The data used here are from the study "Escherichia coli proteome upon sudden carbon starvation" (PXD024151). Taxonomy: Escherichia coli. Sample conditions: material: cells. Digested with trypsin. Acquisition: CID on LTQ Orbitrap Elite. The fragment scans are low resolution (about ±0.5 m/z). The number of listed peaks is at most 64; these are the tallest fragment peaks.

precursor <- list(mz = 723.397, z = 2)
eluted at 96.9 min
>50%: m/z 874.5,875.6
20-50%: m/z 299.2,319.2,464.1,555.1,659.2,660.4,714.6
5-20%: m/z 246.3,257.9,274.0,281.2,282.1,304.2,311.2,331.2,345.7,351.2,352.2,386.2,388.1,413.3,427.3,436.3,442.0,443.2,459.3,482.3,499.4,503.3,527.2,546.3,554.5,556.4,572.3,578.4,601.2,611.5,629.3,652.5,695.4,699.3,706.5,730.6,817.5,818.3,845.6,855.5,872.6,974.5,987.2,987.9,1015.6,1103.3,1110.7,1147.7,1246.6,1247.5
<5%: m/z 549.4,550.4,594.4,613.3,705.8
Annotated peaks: 281.2 (b3-H2O); 282.1 (b3-NH3); 299.2 (b3); 319.2 (y3); 459.3 (b4); 546.3 (y5); 554.5 (b5-H2O); 555.1 (b5-NH3); 572.3 (b5); 601.2 (a6); 629.3 (b6); 659.2 (y6 or y13^2); 699.3 (b7-NH3); 714.6 (precursor-H2O^2); 730.6 (y7); 817.5 (y8); 874.5 (y9); 875.6 (y9 13C); 1147.7 (y11); 1246.6 (y12); 1247.5 (y12 13C)
Likeliest peptide: QAVC(+57.02)IGSALNITAK
How sure: 99%
Modified residues: carbamidomethylation on C4 | Molecular formula: C61H108N18O20S | Share of listed intensity explained: 53% | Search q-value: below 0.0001 | Source protein: Outer membrane lipoprotein RcsF (rcsF, P69411) | Residues: 121-134 | Neutral mass: 1444.779 Da